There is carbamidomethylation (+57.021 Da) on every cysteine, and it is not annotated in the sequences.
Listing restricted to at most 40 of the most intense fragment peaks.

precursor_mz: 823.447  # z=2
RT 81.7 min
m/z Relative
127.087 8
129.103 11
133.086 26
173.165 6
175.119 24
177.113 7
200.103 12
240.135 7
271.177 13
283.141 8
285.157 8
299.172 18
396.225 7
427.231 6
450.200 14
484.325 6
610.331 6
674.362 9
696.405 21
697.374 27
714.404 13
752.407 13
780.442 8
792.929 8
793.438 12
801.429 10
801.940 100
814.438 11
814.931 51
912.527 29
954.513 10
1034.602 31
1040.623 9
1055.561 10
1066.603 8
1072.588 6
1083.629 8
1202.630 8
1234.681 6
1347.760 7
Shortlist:
* [+43.0058]-VGVQFTGTVPGGATRR - 0.40
* none of these - 0.60
Explained peaks: y1 +R = 175.119, y7 = 714.404, y11 = 1072.588, y12++ +F = 610.331, y13++ +Q = 674.362, y15++ +GV = 752.407, b2 +[+43.0058]-VG = 200.103, b3 +V = 299.172, b4 +Q = 427.231, y7-NH3 = 697.374, y10-NH3 = 954.513, y11-NH3 = 1055.561, y12-NH3 = 1202.630, a3 = 271.177, prec-H2O++ = 814.438, prec-NH3++ = 814.931, internal PGGA = 283.141, internal GVQ = 285.157

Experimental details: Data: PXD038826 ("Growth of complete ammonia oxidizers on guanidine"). organism=Candidatus Nitrospira inopinata. The digesting enzyme was trypsin. MS/MS on Q Exactive HF, fragmentation by HCD.